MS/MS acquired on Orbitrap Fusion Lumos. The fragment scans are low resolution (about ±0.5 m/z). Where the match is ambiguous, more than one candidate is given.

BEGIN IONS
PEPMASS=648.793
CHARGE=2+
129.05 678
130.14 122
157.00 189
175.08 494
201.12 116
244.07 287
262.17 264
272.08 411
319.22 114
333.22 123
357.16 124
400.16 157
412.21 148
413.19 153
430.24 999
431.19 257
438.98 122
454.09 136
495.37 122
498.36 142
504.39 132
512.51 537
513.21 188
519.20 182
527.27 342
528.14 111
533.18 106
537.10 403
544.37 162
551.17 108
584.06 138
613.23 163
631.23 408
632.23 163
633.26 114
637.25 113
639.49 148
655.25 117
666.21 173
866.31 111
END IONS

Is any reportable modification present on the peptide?
Yes, this peptide has phosphorylation on Y1.

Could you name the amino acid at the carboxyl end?
R = arginine.

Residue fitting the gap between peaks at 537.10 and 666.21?
Spacing 129.11 -> glutamate (E), residue mass 129.04.

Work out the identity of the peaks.
175.08: y1
631.23: y5
537.10: b3
527.27: y8++
431.19: y3
157.00: y1-H2O
519.20: b3-H2O
666.21: b4
632.23: y5 isotope
400.16: b2
413.19: y3-H2O
866.31: b6

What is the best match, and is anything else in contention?
Y[Phospho]RHEAEKQR
ID confidence: high